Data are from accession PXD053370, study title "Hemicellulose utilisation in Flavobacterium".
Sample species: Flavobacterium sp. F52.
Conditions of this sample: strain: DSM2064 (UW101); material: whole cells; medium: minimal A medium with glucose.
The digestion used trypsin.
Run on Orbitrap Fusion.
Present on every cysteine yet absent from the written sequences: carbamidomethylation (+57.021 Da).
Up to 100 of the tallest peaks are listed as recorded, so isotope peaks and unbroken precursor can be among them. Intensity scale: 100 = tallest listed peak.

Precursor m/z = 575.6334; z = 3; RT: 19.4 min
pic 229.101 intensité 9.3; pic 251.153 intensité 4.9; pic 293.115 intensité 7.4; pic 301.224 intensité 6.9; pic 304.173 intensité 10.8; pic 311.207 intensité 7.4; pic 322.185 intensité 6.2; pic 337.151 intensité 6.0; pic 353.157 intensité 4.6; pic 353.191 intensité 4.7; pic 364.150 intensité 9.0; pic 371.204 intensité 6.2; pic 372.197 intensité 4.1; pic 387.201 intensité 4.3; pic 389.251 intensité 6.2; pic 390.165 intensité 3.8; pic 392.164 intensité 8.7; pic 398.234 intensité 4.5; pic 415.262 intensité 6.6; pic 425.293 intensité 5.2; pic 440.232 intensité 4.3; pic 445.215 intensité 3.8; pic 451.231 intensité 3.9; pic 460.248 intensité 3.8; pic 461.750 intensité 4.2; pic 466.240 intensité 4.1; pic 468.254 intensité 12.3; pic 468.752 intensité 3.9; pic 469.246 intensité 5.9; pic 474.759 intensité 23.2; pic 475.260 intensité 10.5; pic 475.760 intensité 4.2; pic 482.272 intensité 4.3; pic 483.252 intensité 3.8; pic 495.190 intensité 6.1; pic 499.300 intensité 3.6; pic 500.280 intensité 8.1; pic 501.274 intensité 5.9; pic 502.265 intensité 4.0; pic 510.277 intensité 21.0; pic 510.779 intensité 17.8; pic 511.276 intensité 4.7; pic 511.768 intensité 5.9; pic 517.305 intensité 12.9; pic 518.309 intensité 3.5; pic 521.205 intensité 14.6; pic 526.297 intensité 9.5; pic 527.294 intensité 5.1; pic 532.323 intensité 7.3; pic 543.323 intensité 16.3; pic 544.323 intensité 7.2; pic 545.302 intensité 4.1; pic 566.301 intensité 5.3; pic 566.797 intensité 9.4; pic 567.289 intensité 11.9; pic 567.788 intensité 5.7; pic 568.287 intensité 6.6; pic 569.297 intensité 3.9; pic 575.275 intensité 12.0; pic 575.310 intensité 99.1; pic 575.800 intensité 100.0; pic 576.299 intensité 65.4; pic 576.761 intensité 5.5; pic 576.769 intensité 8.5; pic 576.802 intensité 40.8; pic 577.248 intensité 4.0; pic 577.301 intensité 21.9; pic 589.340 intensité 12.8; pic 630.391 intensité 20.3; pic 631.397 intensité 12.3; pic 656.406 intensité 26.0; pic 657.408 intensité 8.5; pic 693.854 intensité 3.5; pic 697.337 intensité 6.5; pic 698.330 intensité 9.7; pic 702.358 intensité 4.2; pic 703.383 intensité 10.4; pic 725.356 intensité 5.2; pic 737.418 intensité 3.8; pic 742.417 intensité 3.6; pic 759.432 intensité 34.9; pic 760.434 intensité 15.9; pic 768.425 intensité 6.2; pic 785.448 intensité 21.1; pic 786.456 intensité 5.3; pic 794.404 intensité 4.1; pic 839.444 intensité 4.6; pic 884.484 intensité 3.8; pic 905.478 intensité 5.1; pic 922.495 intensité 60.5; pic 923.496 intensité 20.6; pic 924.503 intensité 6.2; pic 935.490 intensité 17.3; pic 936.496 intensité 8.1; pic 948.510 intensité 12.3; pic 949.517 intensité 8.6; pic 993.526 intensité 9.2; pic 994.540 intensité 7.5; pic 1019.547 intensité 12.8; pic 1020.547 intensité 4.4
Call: HLAPIGNSPLENHTPK [probable]
PTMs: none; Precursor error: -12.9 ppm; Explained intensity: 10%; Backbone bonds with an ion: 8 of 15; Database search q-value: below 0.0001; Observed mass: 1723.878 Da
Fragment annotation: b2 at 251.153, b3-18 at 304.173, b3 at 322.185, b8-17(2+) at 387.201, y8(2+) at 468.254, y8(2+) isotope at 468.752, y4 at 482.272, y9(2+) at 511.768, b5 at 532.323, b6 at 589.340, y13-17(2+) at 693.854, y13(2+) at 702.358, b7 at 703.383, y6 at 725.356, y8 at 935.490, y8 isotope at 936.496